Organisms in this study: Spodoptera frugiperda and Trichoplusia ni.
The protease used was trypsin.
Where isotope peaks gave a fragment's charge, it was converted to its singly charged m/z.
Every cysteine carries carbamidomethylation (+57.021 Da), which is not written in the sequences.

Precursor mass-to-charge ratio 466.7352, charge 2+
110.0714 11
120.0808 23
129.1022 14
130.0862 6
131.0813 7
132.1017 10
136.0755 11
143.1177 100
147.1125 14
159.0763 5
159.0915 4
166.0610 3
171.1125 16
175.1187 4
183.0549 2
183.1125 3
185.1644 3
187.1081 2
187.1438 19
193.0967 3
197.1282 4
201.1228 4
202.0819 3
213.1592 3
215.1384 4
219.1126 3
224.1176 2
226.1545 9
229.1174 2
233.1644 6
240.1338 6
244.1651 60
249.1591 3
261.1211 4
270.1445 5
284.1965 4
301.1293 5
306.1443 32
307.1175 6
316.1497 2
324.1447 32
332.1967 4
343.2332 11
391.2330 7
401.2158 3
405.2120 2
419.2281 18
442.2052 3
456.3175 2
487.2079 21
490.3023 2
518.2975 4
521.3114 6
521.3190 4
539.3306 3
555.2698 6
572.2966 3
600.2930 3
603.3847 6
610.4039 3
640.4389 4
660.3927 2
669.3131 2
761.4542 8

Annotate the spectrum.
y1+ +L 132.1017, b2+ +WH 324.1447, b3+ +Y 487.2079, b4+ +L 600.2930, y2-NH3+ 229.1174, y3-NH3+ 316.1497, b5-H2O+ 669.3131, a4+ 572.2966, immonium H 110.0714, immonium Y 136.0755, immonium W 159.0915

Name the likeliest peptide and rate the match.
WHYLSNL
Conf.: very likely
Also possible: none close

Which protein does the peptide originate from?
Inorganic pyrophosphatase (LOC118282016, A0A9R0ETK2, Spodoptera frugiperda), residues 333 to 339.